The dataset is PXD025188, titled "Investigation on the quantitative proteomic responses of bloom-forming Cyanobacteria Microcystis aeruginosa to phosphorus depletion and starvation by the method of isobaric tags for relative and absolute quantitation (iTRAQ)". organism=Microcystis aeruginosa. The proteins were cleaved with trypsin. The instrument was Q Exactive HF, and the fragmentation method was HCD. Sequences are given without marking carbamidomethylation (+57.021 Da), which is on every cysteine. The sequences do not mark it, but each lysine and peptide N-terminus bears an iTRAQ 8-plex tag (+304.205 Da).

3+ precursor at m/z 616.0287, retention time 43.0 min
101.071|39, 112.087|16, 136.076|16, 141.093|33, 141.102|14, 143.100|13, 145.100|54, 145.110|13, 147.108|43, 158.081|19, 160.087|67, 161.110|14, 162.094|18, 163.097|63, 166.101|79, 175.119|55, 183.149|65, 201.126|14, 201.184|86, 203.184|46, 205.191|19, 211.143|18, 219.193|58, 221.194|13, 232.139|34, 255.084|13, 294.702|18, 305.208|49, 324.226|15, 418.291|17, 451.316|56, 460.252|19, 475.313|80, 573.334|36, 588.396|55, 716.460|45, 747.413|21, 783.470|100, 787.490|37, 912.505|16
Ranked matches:
1. LGIQAFEPILVEGR: 99%
Molecular formula: C78[13C]7H140N21[15N]O23
Calculated mass: 1845.0667 Da
Mass error: -1.3 ppm
Cleavages seen: 11 of 13
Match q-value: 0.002
Precursor neutral mass: 1845.064 Da
Ions assigned: y1 175.119; y2 232.139; y4 460.252; y5 573.334; y7 783.470; y8 912.505; b1 418.291; b2 475.313; b3 588.396; b4 716.460; b5 787.490; int(PIL) 324.226; imm. Q 101.071; imm. R-17 112.087; tag ion 305.208